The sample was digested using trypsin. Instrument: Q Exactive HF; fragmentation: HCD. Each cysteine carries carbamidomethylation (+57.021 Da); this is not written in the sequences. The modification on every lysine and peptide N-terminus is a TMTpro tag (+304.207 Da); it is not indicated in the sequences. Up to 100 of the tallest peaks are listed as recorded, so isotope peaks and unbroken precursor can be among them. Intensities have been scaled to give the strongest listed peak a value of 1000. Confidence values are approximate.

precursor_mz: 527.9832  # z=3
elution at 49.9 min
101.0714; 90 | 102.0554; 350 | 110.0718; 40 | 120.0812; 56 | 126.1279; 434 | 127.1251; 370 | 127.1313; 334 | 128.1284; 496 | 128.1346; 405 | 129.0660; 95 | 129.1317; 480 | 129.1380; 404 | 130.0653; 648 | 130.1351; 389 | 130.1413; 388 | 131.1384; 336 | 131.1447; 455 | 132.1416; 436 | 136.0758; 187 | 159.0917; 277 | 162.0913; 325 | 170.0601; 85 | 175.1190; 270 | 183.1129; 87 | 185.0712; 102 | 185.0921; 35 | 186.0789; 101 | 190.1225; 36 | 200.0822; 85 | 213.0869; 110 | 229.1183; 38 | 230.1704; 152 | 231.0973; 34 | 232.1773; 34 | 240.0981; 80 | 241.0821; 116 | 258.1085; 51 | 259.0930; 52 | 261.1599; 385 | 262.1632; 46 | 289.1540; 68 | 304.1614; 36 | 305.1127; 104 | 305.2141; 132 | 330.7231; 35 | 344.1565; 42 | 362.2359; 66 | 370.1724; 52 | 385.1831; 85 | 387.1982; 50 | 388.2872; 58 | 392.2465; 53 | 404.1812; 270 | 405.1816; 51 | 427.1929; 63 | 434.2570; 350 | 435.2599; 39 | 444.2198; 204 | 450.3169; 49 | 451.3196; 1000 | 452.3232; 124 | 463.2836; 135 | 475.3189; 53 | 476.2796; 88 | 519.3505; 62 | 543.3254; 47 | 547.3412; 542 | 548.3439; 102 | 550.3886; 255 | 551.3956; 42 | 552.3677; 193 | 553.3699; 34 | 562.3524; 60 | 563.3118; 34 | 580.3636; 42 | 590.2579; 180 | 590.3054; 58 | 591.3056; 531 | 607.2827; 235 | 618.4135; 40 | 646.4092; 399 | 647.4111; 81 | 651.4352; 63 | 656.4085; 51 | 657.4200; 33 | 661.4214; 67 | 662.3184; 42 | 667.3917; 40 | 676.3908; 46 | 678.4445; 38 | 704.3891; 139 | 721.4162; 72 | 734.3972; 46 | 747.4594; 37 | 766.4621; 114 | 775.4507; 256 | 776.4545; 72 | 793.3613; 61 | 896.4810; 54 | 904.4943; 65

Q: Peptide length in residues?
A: Residue count: 8.

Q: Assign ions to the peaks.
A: 451.3196: y1 +K, 550.3886: y2 +V, 678.4445: y3 +Q, 434.2570: b1 +E, 547.3412: b2 +I, 646.4092: b3 +V, 775.4507: b4 +E, 904.4943: b5 +E, 661.4214: y3-NH3, 519.3505: a2, 618.4135: a3, 747.4594: a4, 101.0714: Imm-Q, 102.0554: Imm-E, 305.2141: whole tag, 126.1279: reporter, 127.1251: reporter, 127.1313: reporter, 128.1284: reporter, 128.1346: reporter, 129.1317: reporter, 129.1380: reporter, 130.1351: reporter, 130.1413: reporter, 131.1384: reporter, 131.1447: reporter, 132.1416: reporter, 435.2599: b1 isotope, 452.3232: y1 isotope, 548.3439: b2 isotope, 551.3956: y2 isotope, 647.4111: b3 isotope, 776.4545: b4 isotope

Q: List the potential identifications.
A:
#1 EIVEEQVK, 99%